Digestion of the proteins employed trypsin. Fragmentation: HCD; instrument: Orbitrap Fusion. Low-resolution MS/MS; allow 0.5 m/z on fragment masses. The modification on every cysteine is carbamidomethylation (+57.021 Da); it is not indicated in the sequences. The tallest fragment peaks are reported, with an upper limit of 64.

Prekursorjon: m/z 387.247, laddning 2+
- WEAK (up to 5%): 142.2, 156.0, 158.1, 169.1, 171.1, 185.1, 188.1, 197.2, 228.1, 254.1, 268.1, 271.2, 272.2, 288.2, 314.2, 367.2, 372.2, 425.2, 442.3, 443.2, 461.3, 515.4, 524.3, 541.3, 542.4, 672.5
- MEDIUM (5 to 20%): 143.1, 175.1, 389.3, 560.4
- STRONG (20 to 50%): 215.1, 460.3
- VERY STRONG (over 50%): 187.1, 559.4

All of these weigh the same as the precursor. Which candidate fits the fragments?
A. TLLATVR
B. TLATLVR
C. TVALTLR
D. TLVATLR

D (TLVATLR). b and y ions matched: 4 for A, 4 for B, 5 for C and 8 for D.

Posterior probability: 99%
Annotated peaks:
y1-NH3: 158.1
y1: 175.1
a2: 187.1
b2-H2O: 197.2
b2: 215.1
y2: 288.2
b4-H2O: 367.2
y3-NH3: 372.2
y3: 389.3
y4-H2O: 442.3
y4-NH3: 443.2
y4: 460.3
y4 iso1: 461.3
y5-H2O: 541.3
y5-NH3: 542.4
y5: 559.4
y5 iso1: 560.4